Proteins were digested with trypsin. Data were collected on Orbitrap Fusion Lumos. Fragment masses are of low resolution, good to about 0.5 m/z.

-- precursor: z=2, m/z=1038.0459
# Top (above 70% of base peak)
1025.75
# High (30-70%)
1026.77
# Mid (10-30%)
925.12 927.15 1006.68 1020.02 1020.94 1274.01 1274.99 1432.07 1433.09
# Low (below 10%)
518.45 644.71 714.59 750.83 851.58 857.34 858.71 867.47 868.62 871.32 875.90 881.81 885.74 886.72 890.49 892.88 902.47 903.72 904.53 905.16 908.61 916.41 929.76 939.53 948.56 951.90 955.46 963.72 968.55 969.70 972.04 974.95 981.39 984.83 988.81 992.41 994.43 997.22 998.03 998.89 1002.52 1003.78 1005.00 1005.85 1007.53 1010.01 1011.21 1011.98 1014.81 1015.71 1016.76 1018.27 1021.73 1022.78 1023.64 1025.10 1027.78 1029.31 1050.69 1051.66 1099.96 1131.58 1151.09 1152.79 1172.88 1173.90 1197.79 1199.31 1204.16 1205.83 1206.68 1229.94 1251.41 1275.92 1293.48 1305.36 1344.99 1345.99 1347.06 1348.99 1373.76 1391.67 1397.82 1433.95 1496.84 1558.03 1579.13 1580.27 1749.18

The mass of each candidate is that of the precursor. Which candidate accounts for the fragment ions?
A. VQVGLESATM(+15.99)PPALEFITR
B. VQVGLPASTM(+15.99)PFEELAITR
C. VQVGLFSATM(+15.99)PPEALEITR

C

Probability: 0.99
Fragment assignments: 518.45 (y4), 644.71 (b6), 714.59 (b7-NH3), 885.74 (b9-H2O), 903.72 (b9), 904.53 (b9 isotope), 988.81 (y18++), 1025.75 (y9), 1026.77 (y9 isotope), 1050.69 (b10), 1051.66 (b10 isotope), 1172.88 (y10), 1173.90 (y10 isotope), 1274.01 (y11), 1274.99 (y11 isotope), 1344.99 (y12), 1432.07 (y13), 1433.09 (y13 isotope), 1558.03 (b15), 1579.13 (y14), 1580.27 (y14 isotope), 1749.18 (y16)